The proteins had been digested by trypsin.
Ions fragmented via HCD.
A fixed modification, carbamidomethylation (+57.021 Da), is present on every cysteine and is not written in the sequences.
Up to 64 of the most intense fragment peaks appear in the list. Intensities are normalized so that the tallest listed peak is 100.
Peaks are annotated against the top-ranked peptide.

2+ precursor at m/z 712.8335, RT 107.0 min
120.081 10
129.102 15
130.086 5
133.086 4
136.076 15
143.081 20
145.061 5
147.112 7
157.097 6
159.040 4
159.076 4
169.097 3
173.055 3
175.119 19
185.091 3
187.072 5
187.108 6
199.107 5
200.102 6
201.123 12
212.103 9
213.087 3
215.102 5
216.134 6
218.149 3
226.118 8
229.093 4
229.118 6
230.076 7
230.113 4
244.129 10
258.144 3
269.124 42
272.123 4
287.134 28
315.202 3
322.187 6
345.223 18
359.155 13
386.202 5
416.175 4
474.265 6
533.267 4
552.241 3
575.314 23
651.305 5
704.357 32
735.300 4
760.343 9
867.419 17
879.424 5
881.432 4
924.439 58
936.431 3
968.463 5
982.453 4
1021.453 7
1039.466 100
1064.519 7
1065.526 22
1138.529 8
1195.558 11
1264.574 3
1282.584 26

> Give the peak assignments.
129.102 = internal-GV-CO, 136.076 = Y immonium, 143.081 = b1, 145.061 = internal-SG, 157.097 = internal-GV, 159.076 = internal-EG-CO, 173.055 = internal-DG, 175.119 = y1, 187.072 = internal-EG, 187.108 = internal-VD-CO, 212.103 = b2-H2O, 215.102 = internal-VD, 226.118 = internal-SGV-H2O, 230.113 = b2, 244.129 = internal-SGV, 269.124 = b3-H2O, 272.123 = internal-GVD, 287.134 = b3, 345.223 = y3, 359.155 = internal-SGVD, 386.202 = b4, 474.265 = y4, 575.314 = y5, 704.357 = y6, 867.419 = y7, 924.439 = y8, 1021.453 = y9-H2O, 1039.466 = y9, 1138.529 = y10, 1195.558 = y11, 1264.574 = y12-H2O, 1282.584 = y12

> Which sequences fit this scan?
[Carbamyl]-VSGVDGYETEGIR
ID confidence: 0.99
Also possible: -

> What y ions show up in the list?
y1, y3, y4, y5, y6, y7, y8, y9, y10, y11 and y12.

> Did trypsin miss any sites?
No missed cleavages.

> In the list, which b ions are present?
b1, b2, b3 and b4.